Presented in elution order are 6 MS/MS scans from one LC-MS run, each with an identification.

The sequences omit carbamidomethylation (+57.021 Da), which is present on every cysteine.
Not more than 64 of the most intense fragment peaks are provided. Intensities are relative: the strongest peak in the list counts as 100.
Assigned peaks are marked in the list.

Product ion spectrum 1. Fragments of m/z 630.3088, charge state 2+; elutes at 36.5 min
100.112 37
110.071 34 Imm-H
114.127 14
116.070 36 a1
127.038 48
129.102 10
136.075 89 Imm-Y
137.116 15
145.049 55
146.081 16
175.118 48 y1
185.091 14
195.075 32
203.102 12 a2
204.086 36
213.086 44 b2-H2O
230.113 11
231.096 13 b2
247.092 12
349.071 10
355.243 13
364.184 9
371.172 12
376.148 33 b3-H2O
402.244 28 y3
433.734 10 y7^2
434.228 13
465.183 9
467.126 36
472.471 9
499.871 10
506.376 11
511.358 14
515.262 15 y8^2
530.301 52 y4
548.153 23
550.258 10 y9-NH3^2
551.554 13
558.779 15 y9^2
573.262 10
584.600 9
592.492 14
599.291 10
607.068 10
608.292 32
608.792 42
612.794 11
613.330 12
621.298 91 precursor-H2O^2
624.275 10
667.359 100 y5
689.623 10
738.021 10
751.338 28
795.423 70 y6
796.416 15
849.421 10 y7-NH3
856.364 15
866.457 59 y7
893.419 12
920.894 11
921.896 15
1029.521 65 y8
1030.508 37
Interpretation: (ac)-TSYAQHQQVR (confidence 99%)
Modifications: acetylation on the N-terminus
Observed mass: 1258.603 Da

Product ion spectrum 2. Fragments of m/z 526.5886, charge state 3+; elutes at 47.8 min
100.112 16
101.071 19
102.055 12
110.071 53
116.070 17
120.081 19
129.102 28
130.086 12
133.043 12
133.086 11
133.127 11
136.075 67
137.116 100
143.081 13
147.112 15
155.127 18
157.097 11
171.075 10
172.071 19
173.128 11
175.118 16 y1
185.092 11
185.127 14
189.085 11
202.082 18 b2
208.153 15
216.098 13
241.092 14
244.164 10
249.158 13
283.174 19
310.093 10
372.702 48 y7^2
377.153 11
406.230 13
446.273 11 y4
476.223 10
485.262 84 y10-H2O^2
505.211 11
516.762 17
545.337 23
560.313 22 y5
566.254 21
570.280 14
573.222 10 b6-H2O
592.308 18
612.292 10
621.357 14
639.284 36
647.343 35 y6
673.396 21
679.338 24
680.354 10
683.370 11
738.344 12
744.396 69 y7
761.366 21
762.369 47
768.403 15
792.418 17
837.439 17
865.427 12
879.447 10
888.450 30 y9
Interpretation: NSSNTSVGSPSNTIGR (confidence 90%)
Modifications: none
Observed mass: 1576.744 Da

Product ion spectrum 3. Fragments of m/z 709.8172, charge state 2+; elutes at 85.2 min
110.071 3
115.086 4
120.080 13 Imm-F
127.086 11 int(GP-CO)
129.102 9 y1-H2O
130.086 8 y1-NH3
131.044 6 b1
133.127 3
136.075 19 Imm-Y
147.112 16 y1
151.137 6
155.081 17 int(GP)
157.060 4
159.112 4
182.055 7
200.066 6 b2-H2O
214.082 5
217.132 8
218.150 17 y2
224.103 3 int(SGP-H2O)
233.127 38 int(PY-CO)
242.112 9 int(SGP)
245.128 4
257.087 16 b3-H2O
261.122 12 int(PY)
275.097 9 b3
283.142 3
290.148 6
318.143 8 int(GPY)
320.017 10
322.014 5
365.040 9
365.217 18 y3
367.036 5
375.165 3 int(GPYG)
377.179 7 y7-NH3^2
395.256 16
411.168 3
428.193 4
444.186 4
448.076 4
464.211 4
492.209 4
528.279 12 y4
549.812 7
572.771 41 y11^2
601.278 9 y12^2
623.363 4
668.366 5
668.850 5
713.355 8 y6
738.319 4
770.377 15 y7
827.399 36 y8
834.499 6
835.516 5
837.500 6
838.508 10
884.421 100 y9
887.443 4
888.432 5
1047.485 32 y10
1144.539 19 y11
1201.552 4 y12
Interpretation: (carb)-SSGPYGGGGQYFAK (confidence 99%)
Modifications: carbamylation on the N-terminus
Observed mass: 1417.620 Da

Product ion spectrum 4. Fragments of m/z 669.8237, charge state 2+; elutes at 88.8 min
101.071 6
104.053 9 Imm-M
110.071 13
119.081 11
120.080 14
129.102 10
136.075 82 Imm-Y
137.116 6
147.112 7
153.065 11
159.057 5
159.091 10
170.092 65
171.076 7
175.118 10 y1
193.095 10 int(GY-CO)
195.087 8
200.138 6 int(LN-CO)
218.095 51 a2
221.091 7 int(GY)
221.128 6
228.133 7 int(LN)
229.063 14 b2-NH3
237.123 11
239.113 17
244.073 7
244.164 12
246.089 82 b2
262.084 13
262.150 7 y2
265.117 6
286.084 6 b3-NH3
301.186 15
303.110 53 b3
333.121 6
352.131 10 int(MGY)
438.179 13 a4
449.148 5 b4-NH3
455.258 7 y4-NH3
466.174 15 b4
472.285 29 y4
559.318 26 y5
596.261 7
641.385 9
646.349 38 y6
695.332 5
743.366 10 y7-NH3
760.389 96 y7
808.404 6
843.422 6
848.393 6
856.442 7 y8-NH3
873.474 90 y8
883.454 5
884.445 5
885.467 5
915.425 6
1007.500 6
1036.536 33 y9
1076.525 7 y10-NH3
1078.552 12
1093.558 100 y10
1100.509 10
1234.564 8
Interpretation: NMGYLNSSPLSR (confidence 99%)
Modifications: none
Observed mass: 1337.633 Da

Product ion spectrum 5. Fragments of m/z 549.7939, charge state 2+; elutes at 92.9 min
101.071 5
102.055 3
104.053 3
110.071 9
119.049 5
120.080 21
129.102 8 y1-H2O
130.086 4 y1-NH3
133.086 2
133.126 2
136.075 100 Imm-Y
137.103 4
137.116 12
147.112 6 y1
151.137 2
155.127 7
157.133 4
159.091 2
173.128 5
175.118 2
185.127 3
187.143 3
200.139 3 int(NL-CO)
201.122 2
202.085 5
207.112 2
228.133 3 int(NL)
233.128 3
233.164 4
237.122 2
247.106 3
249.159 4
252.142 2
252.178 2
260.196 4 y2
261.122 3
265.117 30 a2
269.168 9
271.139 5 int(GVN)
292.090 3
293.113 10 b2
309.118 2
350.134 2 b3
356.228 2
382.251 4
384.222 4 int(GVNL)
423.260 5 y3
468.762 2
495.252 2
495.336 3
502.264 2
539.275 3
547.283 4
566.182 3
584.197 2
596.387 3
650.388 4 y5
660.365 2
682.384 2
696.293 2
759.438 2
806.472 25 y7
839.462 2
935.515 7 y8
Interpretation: YQ(deam)GVNLYIK (confidence 99%)
Modifications: deamidation on Q2
Observed mass: 1097.573 Da

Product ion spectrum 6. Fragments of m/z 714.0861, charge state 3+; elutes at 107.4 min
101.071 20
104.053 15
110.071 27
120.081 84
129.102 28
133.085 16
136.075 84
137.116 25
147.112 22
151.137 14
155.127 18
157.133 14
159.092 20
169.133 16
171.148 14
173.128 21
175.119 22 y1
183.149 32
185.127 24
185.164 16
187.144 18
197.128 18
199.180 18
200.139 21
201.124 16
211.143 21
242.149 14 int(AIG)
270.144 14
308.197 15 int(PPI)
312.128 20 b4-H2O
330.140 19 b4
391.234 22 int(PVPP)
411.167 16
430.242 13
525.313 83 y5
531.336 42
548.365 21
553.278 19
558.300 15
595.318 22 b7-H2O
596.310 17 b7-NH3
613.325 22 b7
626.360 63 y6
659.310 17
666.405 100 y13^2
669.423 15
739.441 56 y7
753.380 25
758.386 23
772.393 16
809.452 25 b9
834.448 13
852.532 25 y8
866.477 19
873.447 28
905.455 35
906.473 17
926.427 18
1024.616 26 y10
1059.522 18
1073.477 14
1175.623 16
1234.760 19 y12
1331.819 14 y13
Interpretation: NGSAIGLPVPPITALITPGPVR (confidence 90%)
Modifications: none
Observed mass: 2139.236 Da

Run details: The material is from Homo sapiens. The sample: material: cultured cells; method: SILAC triplex (light, medium, heavy), Q Exactive HCD DDA; mixed cell types: embryonic stem cells, embryonic stem cell-derived MSC, bone marrow-derived MSC; extract: nuclear protein fraction; fraction: 11. Digest: trypsin. Fragmentation = HCD.